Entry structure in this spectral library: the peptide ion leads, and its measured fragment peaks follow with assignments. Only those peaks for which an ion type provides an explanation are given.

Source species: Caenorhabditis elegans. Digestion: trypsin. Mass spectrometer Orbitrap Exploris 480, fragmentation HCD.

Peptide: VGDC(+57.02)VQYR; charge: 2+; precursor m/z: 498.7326
129.102 (56.8) a2,
136.075 (32.3) Imm-Y,
157.096 (10.7) b2,
175.119 (32.6) y1,
338.179 (12.2) y2,
466.244 (25.3) y3,
565.306 (27.3) y4,
725.337 (33.3) y5,
805.316 (43.1) b7-NH3,
840.366 (27.2) y6,
897.383 (100.0) y7
Conf.: 99%

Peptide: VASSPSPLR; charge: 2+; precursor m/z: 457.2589
143.117 (66.6) a2,
171.112 (62.6) b2,
175.118 (23.1) y1,
240.133 (6.7) b3-H2O,
258.143 (10.6) b3,
285.174 (35.2) y5^2+,
319.684 (10.4) y6-H2O^2+,
327.164 (10.0) b4-H2O,
328.690 (6.6) y6^2+,
363.199 (7.1) y7-H2O^2+,
368.225 (5.2) y3-NH3,
385.254 (5.0) y3,
398.718 (6.3) y8-H2O^2+,
448.747 (9.4) precursor-NH3^2+,
472.285 (11.9) y4,
569.339 (75.1) y5,
656.370 (24.1) y6,
743.401 (100.0) y7,
814.440 (36.4) y8
Conf.: 99%